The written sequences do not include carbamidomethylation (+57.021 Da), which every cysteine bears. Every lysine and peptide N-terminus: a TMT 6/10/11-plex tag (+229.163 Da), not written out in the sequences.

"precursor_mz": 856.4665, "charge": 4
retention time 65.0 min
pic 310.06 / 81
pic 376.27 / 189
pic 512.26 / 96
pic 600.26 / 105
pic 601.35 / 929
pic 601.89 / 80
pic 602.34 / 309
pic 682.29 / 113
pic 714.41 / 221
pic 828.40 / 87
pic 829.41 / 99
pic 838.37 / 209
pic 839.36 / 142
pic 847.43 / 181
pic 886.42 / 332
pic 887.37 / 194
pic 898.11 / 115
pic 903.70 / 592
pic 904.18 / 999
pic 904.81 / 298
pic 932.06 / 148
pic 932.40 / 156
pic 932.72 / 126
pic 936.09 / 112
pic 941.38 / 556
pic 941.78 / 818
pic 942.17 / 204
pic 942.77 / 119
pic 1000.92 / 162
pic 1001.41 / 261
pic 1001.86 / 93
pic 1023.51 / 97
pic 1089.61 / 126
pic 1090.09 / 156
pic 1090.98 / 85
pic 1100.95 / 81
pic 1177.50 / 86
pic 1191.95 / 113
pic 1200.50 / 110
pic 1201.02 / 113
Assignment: EAQELSQNSAIKQDAQSLHGDIPQK
Estimated confidence: 0.90
Formula: C138[13C]12H247N38[15N]3O49; Monoisotopic mass: 3421.8410 Da; Precursor mass error: -1.2 ppm; Backbone bonds with an ion: 8 of 24; Protein match: Nucleolar RNA helicase 2 (DDX21, Q9NR30); Measured neutral mass: 3421.837 Da; Order taken from the database: E1-D14, A15-Q16, S17-L18, P23-Q24
Identified fragments:
pic 310.06 / 81 "?"
pic 376.27 / 189 "y1"
pic 512.26 / 96 "y7^2"
pic 600.26 / 105 "?"
pic 601.35 / 929 "y3"
pic 601.89 / 80 "?"
pic 602.34 / 309 "?"
pic 682.29 / 113 "?"
pic 714.41 / 221 "y4"
pic 828.40 / 87 "?"
pic 829.41 / 99 "y5"
pic 838.37 / 209 "?"
pic 839.36 / 142 "?"
pic 847.43 / 181 "?"
pic 886.42 / 332 "y6"
pic 887.37 / 194 "?"
pic 898.11 / 115 "?"
pic 903.70 / 592 "?"
pic 904.18 / 999 "b21^3"
pic 904.81 / 298 "?"
pic 932.06 / 148 "?"
pic 932.40 / 156 "?"
pic 932.72 / 126 "?"
pic 936.09 / 112 "?"
pic 941.38 / 556 "?"
pic 941.78 / 818 "b22^3"
pic 942.17 / 204 "?"
pic 942.77 / 119 "?"
pic 1000.92 / 162 "?"
pic 1001.41 / 261 "b14^2"
pic 1001.86 / 93 "?"
pic 1023.51 / 97 "y7"
pic 1089.61 / 126 "?"
pic 1090.09 / 156 "?"
pic 1090.98 / 85 "?"
pic 1100.95 / 81 "b16^2"
pic 1177.50 / 86 "?"
pic 1191.95 / 113 "?"
pic 1200.50 / 110 "?"
pic 1201.02 / 113 "b18^2"

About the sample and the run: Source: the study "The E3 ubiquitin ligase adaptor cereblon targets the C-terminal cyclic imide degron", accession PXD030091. Species listed for the study: Homo sapiens and Bos taurus. The digestion used trypsin. The mass spectrometer used was Orbitrap Fusion Lumos, with CID as the fragmentation method. Expect fragment mass errors of up to 0.5 m/z.